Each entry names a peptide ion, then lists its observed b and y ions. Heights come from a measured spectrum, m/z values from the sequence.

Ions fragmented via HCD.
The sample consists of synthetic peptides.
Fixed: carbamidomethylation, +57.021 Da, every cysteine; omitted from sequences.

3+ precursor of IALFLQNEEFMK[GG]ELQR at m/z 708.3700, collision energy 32
175.1190 = 26 "y1"
185.1284 = 100 "b2"
298.2125 = 33 "b3"
303.1775 = 21 "y2"
394.2247 = 4 "y5++"
416.2616 = 27 "y3"
445.2809 = 16 "b4"
459.7449 = 8 "y6++"
533.2791 = 7 "y7++"
545.3042 = 53 "y4"
558.3650 = 3 "b5"
662.3217 = 6 "y9++"
719.3432 = 11 "y10++"
783.3725 = 16 "y11++"
787.4421 = 48 "y5"
839.9145 = 29 "y12++"
913.4487 = 18 "y13++"
918.4825 = 46 "y6"
969.9907 = 6 "y14++"
1005.5093 = 3 "y15++"
1065.5510 = 52 "y7"
1194.5936 = 34 "y8"
1205.6201 = 3 "b10"
1323.6361 = 23 "y9"
1437.6791 = 41 "y10"
1565.7377 = 11 "y11"
1678.8218 = 3 "y12"

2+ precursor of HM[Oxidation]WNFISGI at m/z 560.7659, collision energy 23
132.1019 = 33 "y1"
189.1234 = 51 "y2"
276.1554 = 67 "y3"
285.1016 = 5 "b2"
366.6497 = 20 "b5++"
389.2395 = 6 "y4"
423.1918 = 19 "b6++"
466.7078 = 14 "b7++"
585.2238 = 10 "b4"
732.2922 = 66 "b5"
845.3763 = 100 "b6"
932.4083 = 45 "b7"
989.4298 = 25 "b8"

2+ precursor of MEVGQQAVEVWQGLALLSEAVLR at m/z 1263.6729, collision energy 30
175.1190 = 26 "y1"
261.0904 = 26 "b2"
288.2030 = 8 "y2"
360.1588 = 16 "b3"
387.2714 = 6 "y3"
417.1802 = 5 "b4"
458.3085 = 28 "y4"
545.2388 = 12 "b5"
673.2974 = 8 "b6"
674.3832 = 48 "y6"
744.3345 = 22 "b7"
787.4672 = 40 "y7"
843.4029 = 15 "b8"
900.5513 = 37 "y8"
971.5884 = 46 "y9"
1071.5139 = 5 "b10"
1084.6725 = 7 "y10"
1141.6940 = 79 "y11"
1269.7526 = 49 "y12"
1455.8318 = 100 "y13"
1554.9003 = 37 "y14"
1683.9429 = 36 "y15"
1783.0112 = 18 "y16"
1854.0483 = 6 "y17"